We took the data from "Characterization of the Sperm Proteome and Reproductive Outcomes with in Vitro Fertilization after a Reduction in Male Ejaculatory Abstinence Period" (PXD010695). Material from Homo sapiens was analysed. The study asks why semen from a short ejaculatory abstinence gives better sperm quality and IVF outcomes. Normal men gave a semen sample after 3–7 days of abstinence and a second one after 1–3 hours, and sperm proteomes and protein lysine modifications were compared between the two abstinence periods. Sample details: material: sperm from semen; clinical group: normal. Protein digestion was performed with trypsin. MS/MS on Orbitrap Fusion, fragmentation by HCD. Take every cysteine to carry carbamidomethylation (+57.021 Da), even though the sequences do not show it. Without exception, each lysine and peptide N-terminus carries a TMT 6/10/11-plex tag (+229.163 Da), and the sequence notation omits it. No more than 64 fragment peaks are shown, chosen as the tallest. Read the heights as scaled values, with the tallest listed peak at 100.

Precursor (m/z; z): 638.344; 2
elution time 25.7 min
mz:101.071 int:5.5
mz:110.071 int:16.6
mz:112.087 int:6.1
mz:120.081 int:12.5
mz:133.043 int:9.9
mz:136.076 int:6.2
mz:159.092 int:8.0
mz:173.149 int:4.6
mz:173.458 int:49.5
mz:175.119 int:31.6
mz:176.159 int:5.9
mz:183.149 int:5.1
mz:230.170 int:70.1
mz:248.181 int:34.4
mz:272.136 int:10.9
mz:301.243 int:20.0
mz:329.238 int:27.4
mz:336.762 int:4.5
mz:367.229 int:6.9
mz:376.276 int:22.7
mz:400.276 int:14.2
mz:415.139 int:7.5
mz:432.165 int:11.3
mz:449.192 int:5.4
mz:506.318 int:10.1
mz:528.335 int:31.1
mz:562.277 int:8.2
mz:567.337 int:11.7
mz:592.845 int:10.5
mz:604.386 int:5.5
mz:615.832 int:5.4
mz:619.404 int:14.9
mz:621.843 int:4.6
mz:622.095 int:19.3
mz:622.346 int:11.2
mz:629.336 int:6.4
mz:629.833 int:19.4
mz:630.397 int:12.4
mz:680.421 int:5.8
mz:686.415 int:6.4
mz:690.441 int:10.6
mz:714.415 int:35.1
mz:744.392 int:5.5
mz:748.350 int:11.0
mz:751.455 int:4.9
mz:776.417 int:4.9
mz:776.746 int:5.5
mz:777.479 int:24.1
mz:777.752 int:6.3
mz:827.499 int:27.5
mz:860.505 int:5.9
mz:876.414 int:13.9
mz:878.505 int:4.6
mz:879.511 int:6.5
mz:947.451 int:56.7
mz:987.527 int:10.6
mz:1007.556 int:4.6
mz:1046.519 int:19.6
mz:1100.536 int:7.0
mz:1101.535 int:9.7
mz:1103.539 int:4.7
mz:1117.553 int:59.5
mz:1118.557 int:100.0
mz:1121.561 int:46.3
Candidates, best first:
* VAQWLCNR: secure
Modified residues: only the fixed ones; Explained intensity: 42%; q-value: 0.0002; Species: Homo sapiens; Measured neutral mass: 1274.673 Da; Order taken from the database: none
Ion assignments: 101.071 is immonium Q, 112.087 is immonium R-NH3, 133.043 is immonium C(cam), 159.092 is immonium W, 175.119 is y1, 230.170 is tag ion, 272.136 is y2-NH3, 301.243 is a1, 329.238 is b1, 400.276 is b2, 432.165 is y3-NH3, 449.192 is y3, 528.335 is b3, 562.277 is y4, 629.336 is parent-H2O++, 629.833 is parent-NH3++, 686.415 is a4, 714.415 is b4, 748.350 is y5, 827.499 is b5, 876.414 is y6, 947.451 is y7, 987.527 is b6